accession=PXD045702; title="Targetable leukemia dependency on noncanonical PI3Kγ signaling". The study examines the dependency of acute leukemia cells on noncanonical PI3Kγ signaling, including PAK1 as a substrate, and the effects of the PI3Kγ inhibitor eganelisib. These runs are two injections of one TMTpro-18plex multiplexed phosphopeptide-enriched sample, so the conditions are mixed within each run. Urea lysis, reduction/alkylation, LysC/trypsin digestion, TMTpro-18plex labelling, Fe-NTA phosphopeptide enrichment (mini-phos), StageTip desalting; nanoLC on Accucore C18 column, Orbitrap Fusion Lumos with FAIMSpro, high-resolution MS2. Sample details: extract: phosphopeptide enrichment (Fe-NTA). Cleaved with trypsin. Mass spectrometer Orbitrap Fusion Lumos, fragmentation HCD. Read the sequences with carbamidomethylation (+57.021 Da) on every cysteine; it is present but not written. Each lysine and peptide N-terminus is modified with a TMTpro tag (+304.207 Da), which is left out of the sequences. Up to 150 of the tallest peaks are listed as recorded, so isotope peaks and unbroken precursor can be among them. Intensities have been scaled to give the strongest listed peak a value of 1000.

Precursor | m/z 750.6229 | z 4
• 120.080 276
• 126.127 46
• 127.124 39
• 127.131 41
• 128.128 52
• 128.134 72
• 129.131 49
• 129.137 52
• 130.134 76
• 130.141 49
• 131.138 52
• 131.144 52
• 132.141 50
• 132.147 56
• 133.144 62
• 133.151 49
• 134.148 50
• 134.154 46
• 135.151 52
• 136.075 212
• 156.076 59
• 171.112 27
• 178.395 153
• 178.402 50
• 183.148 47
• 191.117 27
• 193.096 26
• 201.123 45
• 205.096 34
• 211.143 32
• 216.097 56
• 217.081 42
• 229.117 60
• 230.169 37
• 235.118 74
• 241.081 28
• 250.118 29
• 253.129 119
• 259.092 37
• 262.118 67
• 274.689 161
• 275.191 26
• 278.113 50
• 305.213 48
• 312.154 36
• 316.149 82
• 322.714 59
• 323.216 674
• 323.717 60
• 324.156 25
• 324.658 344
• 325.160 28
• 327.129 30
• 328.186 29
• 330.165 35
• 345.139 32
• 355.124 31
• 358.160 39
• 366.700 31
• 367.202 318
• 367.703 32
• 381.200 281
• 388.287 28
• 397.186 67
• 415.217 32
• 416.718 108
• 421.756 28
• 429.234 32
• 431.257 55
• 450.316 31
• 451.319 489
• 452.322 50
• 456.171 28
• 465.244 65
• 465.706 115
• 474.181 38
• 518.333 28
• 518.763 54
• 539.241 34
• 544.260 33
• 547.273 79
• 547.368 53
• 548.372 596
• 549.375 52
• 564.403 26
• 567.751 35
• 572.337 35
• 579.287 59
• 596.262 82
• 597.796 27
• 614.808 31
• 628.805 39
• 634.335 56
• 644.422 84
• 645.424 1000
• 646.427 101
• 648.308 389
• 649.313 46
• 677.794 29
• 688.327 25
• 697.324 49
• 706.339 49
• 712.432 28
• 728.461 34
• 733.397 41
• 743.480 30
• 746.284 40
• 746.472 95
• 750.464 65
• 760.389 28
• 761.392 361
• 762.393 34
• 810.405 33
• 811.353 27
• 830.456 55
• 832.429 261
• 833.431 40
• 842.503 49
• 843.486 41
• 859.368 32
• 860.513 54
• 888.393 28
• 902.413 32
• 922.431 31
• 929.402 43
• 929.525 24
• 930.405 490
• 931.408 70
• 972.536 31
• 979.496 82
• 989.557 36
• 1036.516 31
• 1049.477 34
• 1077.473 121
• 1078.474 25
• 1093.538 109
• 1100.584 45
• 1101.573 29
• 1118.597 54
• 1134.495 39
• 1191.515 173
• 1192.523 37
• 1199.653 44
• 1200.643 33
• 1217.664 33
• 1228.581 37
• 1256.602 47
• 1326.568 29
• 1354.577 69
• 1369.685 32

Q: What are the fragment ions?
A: 451.32 y1, 548.37 y2, 274.69 y2 2+, 645.42 y3, 323.22 y3 2+, 746.47 y4, 860.51 y5, 989.56 y6, 1118.60 y7, 1217.66 y8, 465.24 b1, 579.29 b2, 746.28 b3, 859.37 b4, 930.41 b5, 1077.47 b6, 1134.50 b7, 1191.52 b8, 1354.58 b9, 728.46 y4-H2O, 842.50 y5-H2O, 843.49 y5-NH3, 421.76 y5-H2O 2+, 972.54 y6-NH3, 1100.58 y7-H2O, 1101.57 y7-NH3, 1199.65 y8-H2O, 648.31 b3-H3PO4, 761.39 b4-H3PO4, 832.43 b5-H3PO4, 979.50 b6-H3PO4, 1036.52 b7-H3PO4, 1093.54 b8-H3PO4, 1256.60 b9-H3PO4, 1369.69 b10-H3PO4, 902.41 a5, 1049.48 a6, 201.12 int LS, 205.10 int FG, 216.10 int NT, 217.08 int SE, 229.12 int EV, 241.08 int EE-H2O, 259.09 int EE, 262.12 int FGG, 278.11 int GGY, 312.15 int LSE-H2O, 316.15 int SEV, 327.13 int ENT-H2O, 328.19 int EVV, 330.17 int LSE, 345.14 int ENT, 358.16 int VEE, 415.22 int SEVV, 429.23 int LSEV, 474.18 int EENT, 120.08 imm(F), 136.08 imm(Y), 305.21 cleaved tag, 126.13 reporter, 127.12 reporter, 127.13 reporter, 128.13 reporter, 128.13 reporter, 129.13 reporter, 129.14 reporter, 130.13 reporter, 130.14 reporter, 131.14 reporter, 131.14 reporter, 132.14 reporter, 132.15 reporter, 133.14 reporter, 133.15 reporter, 134.15 reporter, 134.15 reporter, 135.15 reporter, 275.19 y2 2+ iso1, 323.72 y3 2+ iso1, 452.32 y1 iso1, 549.38 y2 iso1, 646.43 y3 iso1, 649.31 b3-H3PO4 iso1, 762.39 b4-H3PO4 iso1, 833.43 b5-H3PO4 iso1, 931.41 b5 iso1, 1078.47 b6 iso1, 1192.52 b8 iso1

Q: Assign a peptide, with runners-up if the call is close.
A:
1. CNS[+79.9663]LAFGGYLSEVVEENTPPK (99%)

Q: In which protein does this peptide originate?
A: Ubiquitin carboxyl-terminal hydrolase CYLD (CYLD, Q9NQC7), residues 558 to 578.